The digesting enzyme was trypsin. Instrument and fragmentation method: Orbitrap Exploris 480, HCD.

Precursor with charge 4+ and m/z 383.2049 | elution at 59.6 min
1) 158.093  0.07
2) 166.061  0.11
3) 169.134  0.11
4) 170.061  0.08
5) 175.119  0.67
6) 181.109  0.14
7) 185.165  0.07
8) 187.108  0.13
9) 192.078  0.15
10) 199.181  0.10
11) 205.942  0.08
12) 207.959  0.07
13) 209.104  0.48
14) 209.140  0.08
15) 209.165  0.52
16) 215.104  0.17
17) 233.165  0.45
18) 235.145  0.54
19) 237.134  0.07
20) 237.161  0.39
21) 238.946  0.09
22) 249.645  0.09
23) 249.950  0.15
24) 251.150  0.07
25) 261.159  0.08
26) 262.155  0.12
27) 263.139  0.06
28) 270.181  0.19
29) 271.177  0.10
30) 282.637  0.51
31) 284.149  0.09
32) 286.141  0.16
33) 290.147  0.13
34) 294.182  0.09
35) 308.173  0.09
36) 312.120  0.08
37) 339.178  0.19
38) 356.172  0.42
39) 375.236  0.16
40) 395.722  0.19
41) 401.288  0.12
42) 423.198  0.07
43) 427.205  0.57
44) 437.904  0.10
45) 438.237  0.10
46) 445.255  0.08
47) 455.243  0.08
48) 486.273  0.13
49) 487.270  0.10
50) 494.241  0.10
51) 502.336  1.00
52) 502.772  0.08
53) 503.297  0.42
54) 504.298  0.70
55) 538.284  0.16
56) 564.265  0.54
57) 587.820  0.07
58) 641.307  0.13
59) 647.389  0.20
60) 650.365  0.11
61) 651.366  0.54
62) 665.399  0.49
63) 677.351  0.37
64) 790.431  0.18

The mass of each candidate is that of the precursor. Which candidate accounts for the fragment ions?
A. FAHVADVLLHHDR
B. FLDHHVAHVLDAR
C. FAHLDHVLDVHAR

Answer: A
Count of matched b and y ions: 17 for A, 2 for B and 4 for C.

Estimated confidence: very strong, 99%
Identified fragments:
175.119	y1
290.147	y2
427.205	y3
564.265	y4
282.637	y4^2
677.351	y5
339.178	y5^2
790.431	y6
395.722	y6^2
445.255	y7^2
502.772	y8^2
538.284	y9^2
587.820	y10^2
437.904	y11^3
356.172	b3
455.243	b4
641.307	b6
158.093	y1-17
286.141	internal VAD
308.173	internal AHV
423.198	internal HVAD
438.237	y11^3 M+1